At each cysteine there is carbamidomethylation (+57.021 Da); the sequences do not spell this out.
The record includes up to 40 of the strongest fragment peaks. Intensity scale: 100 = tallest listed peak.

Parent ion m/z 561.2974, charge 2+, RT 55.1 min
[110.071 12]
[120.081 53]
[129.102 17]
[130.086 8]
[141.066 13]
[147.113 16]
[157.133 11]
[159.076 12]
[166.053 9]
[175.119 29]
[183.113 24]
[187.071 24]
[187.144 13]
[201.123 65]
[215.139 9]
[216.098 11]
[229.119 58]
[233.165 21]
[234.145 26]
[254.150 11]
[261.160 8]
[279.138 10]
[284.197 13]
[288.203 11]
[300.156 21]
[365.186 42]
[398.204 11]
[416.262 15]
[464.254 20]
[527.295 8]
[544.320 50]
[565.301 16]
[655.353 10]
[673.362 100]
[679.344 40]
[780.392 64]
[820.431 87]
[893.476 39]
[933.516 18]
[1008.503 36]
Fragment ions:
y1 +K: 147.113
y2 +S: 234.145
y3 +M: 365.186
y4 +V: 464.254
y5 +T: 565.301
y6 +N: 679.344
y7 +T: 780.392
y8 +L: 893.476
y9 +D: 1008.503
b2 +LD: 229.119
y1-H2O: 129.102
y1-NH3: 130.086
a2: 201.123
int. LT-CO: 187.144
int. LT: 215.139
int. TN: 216.098
Proposed peptides:
#1 LDLTNTVMSK (very high)
Formula: C47H84N12O17S
Calculated monoisotopic mass: 1120.5798 Da
Share of listed intensity explained: 45%
Bond coverage: 9 of 9
Taxon: Dehalobacter restrictus
Observed mass: 1120.580 Da
Probable second peptide in the scan: ADLFEQQIR, charge 2, m/z 560.29; its peaks: y1 175.119, b2 187.071, y2 288.203, b3 300.156, y3 416.262, y4 544.320, y5 673.362, y6 820.431, y7 933.516

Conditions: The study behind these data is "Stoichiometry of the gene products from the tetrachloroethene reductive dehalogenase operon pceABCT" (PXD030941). The biological source of the sample is Dehalobacter restrictus. The proteins were cleaved with trypsin. Spectra were acquired by HCD fragmentation; the instrument was Orbitrap Exploris 480.